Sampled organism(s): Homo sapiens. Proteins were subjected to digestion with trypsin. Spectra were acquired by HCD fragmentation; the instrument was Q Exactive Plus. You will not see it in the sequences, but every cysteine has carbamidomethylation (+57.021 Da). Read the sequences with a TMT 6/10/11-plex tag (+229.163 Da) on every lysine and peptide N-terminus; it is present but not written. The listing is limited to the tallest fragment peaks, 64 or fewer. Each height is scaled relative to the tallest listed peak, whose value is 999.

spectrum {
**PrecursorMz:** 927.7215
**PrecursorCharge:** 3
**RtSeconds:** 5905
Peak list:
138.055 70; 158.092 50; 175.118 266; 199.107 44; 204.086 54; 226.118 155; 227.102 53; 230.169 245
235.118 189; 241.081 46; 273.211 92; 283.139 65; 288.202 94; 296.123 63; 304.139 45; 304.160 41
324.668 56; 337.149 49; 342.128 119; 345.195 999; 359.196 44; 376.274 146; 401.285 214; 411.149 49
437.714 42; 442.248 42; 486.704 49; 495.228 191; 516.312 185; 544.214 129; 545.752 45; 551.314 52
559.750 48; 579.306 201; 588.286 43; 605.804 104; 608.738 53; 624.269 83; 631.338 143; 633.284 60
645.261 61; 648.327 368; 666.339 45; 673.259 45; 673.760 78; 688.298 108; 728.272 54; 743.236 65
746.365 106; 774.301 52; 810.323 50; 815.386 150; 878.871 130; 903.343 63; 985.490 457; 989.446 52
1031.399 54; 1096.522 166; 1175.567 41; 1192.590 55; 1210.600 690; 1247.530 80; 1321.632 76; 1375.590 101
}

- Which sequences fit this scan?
  DPHS(+79.97)PEDEEQPQGLS(+79.97)DDDILR
Confidence in the match: very strong

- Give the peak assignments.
  175.118  y1
288.202  y2
401.285  y3
516.312  y4
631.338  y5
746.365  y6
345.195  b1
442.248  b2
579.306  b3
486.704  b6^2
544.214  b7^2
608.738  b8^2
673.259  b9^2
158.092  y1-NH3
815.386  y7-H3PO4
985.490  y9-H3PO4
1210.600  y11-H3PO4
605.804  y11-H3PO4^2
648.327  b4-H3PO4
324.668  b4-H3PO4^2
437.714  b6-H3PO4^2
989.446  b7-H3PO4
495.228  b7-H3PO4^2
559.750  b8-H3PO4^2
1247.530  b9-H3PO4
624.269  b9-H3PO4^2
1375.590  b10-H3PO4
688.298  b10-H3PO4^2
551.314  a3
199.107  internal PE-CO
226.118  internal QP
227.102  internal PE
235.118  internal PH
283.139  internal PQG
342.128  internal PED
728.272  internal PEDEEQ
743.236  internal PHS(+79.97)PED
230.169  intact tag